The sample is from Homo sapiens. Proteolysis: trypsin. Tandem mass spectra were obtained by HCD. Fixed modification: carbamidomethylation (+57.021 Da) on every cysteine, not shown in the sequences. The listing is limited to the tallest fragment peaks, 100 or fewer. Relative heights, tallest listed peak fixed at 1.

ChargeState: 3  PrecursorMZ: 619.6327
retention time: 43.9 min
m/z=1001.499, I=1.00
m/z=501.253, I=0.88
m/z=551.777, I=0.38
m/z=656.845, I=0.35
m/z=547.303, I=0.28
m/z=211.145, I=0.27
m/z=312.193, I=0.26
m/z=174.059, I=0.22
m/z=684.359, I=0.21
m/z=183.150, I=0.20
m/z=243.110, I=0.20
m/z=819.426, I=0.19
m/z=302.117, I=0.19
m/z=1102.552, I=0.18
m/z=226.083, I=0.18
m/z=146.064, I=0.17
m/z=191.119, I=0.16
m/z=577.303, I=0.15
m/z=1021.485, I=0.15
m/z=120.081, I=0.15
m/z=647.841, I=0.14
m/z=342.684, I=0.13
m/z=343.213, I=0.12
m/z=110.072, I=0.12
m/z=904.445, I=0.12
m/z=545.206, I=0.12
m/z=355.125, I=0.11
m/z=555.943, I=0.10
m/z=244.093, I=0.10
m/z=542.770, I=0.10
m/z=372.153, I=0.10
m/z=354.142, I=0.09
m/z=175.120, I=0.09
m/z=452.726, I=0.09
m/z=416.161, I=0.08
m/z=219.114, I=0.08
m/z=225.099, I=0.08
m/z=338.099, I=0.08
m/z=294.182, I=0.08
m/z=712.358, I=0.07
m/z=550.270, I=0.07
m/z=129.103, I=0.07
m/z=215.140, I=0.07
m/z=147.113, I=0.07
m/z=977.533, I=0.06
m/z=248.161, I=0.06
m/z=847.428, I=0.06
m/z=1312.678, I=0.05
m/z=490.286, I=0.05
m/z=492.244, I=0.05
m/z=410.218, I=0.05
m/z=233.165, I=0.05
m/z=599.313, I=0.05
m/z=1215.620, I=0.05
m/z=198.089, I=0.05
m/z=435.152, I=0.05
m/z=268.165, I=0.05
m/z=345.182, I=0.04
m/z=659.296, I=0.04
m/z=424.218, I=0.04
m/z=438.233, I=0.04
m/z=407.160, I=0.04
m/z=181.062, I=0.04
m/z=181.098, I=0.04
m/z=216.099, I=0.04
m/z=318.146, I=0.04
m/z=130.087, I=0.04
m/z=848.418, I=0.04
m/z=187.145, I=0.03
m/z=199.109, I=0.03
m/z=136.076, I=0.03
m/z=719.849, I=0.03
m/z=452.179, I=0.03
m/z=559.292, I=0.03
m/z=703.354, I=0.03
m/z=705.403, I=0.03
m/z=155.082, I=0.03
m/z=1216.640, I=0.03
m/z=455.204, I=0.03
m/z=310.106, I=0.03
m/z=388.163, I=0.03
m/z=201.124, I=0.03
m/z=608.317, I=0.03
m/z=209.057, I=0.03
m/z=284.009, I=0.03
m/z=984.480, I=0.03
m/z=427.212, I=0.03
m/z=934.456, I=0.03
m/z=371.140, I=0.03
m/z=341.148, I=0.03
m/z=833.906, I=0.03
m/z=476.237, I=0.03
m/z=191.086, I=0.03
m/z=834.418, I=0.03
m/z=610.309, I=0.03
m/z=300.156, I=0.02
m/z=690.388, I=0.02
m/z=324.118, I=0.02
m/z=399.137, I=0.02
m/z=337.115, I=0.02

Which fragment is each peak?
y1 +R = 175.120 | y3 +PA = 343.213 | y5 +GF = 547.303 | y6 +H = 684.359 | y6++ = 342.684 | y7 +Y = 847.428 | y7++ = 424.218 | y8 +G = 904.445 | y8++ = 452.726 | y9 +P = 1001.499 | y9++ = 501.253 | y10 +T = 1102.552 | y10++ = 551.777 | y11 +L = 1215.620 | y11++ = 608.317 | y12 +P = 1312.678 | y12++ = 656.845 | b1 +[Acetyl]-M = 174.059 | b2 +Q = 302.117 | b3 +N = 416.161 | b4 +E = 545.206 | y9-NH3 = 984.480 | y10-H2O++ = 542.770 | y11-H2O++ = 599.313 | y12-H2O++ = 647.841 | y13-H2O++ = 712.358 | y15-NH3++ = 833.906 | b3-NH3 = 399.137 | a1 = 146.064 | a3 = 388.163 | internal-PG = 155.082 | internal-TP-H2O = 181.098 | internal-PL-CO = 183.150 | internal-LT-CO = 187.145 | internal-TP = 199.109 | internal-PL = 211.145 | internal-LT = 215.140 | internal-NE-CO = 216.099 | internal-NE-H2O = 226.083 | internal-QN = 243.110 | internal-NE = 244.093 | internal-PLT-H2O = 294.182 | internal-PLT = 312.193 | internal-PGY = 318.146 | internal-NEP = 341.148 | internal-QNE-H2O = 354.142 | internal-QNE = 372.153 | internal-PGYH = 455.204 | internal-PGYHGF = 659.296 | imm. H = 110.072 | imm. F = 120.081 | imm. Y = 136.076

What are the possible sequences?
[Acetyl]-MQNEPLTPGYHGFPAR
Probability: 99%